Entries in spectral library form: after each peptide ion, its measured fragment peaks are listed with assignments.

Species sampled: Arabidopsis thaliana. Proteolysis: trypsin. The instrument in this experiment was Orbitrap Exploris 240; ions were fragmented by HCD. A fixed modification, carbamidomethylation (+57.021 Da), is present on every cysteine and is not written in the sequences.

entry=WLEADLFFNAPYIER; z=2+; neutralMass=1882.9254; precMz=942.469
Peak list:
1584.761 [127] [y13]
1455.741 [109] [y12]
1384.695 [130] [y11]
1269.669 [139] [y10]
1246.608 [63]
1156.582 [275] [y9]
1135.551 [60]
1060.542 [52]
1009.513 [302] [y8]
965.450 [61]
944.513 [82]
926.508 [101]
925.518 [98]
862.447 [161] [y7]
836.419 [63]
830.435 [63]
818.393 [56]
808.430 [56]
748.401 [92] [y6]
731.371 [78] [y6-NH3]
678.359 [53]
677.365 [182] [y5]
670.334 [56]
616.344 [999]
615.281 [70] [b5]
444.294 [767]
431.197 [70]
429.212 [94] [b3]
412.185 [57]
374.171 [77]
359.158 [51]
348.158 [53]
324.230 [56]
301.188 [323]
300.172 [171] [b2]
283.144 [53]
278.100 [79]
272.177 [390] [a2]
255.150 [138]
243.135 [73]
226.597 [122]
221.077 [127]
217.134 [51]
215.140 [87]
211.145 [90]
204.135 [86]
200.143 [72]
197.129 [64]
183.149 [65]
175.120 [370] [y1]
170.060 [63]
169.135 [53]
159.092 [295] [immonium W]
155.082 [127]
147.113 [94]
145.061 [93]
136.076 [161] [immonium Y]
134.046 [83]
130.065 [127]
129.103 [133]
127.087 [106]
120.081 [342] [immonium F]
117.066 [53]
110.071 [54]
ID confidence: 99%

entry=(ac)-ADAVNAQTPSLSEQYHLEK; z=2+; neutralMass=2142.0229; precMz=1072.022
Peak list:
1745.834 [68]
1744.871 [96] [y15]
1727.877 [36]
1631.871 [40]
1630.836 [80] [y14]
1559.781 [67] [y13]
1543.782 [44]
1542.750 [95] [y13-NH3]
1431.715 [238] [y12]
1332.698 [44]
1330.667 [702] [y11]
1312.660 [39] [y11-H2O]
1234.651 [37]
1233.632 [36] [y10]
1184.584 [45]
1146.593 [33] [y9]
1055.519 [90]
1053.635 [59]
1034.510 [56]
1033.494 [111] [y8]
942.443 [67]
877.844 [34]
877.511 [50]
868.534 [48]
845.490 [51]
817.435 [34] [y6]
813.373 [81] [b8]
796.368 [39]
755.440 [38]
732.386 [88]
689.364 [67] [y5]
665.847 [39] [y11++]
665.282 [36]
619.307 [104]
584.270 [299] [b6]
526.299 [110] [y4]
514.254 [34] [internal PSLSE]
513.232 [136] [b5]
447.258 [103]
415.191 [74]
399.187 [503] [b4]
389.244 [35] [y3]
381.181 [34] [b4-H2O]
360.231 [43]
353.184 [33]
340.263 [60]
314.146 [71] [internal NAQ]
301.119 [78]
300.120 [999] [b3]
294.078 [38]
285.160 [44] [internal AVN]
276.159 [38] [y2]
272.125 [175] [a3]
258.147 [34] [y2-H2O]
230.116 [39] [internal QT]
229.083 [167] [b2]
227.178 [33]
226.590 [73]
186.089 [39] [internal NA]
147.114 [51] [y1]
130.087 [35] [y1-NH3]
129.103 [34] [y1-H2O]
119.185 [34]
119.074 [70]
ID confidence: 99%

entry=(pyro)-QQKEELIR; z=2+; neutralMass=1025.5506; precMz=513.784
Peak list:
922.415 [74]
811.388 [322]
787.473 [152] [y6]
739.364 [51] [b6]
714.397 [36]
665.312 [42]
664.317 [134]
659.375 [505] [y5]
654.332 [27]
641.363 [70] [y5-H2O]
626.281 [56] [b5]
597.270 [29]
590.283 [45]
577.287 [43]
558.275 [29]
530.331 [327] [y4]
505.274 [175] [precursor-NH3++]
504.780 [99] [precursor-H2O++]
497.236 [98] [b4]
496.261 [47]
480.214 [50] [b4-NH3]
479.223 [62] [b4-H2O]
434.201 [39]
401.288 [157] [y3]
394.238 [143] [y6++]
385.726 [82] [y6-NH3++]
375.227 [29]
351.167 [61] [b3-NH3]
288.204 [123] [y2]
272.174 [27]
271.179 [42] [y2-NH3]
262.142 [45]
240.135 [95]
240.099 [77] [b2]
227.177 [35] [internal LI]
226.603 [25]
216.099 [282]
212.140 [43]
212.104 [69] [a2]
199.181 [44] [internal LI-CO]
199.072 [29]
198.087 [26]
195.077 [29]
188.103 [25]
181.061 [143]
175.119 [450] [y1]
174.126 [27]
164.035 [27]
158.094 [67] [y1-NH3]
157.134 [39]
147.114 [114]
137.074 [52]
136.076 [129]
131.097 [35]
130.099 [52]
130.087 [43]
129.112 [27]
129.103 [999]
129.090 [28]
129.067 [136]
120.081 [104]
115.087 [40]
112.087 [31] [immonium R-NH3]
110.072 [86]
ID confidence: 99%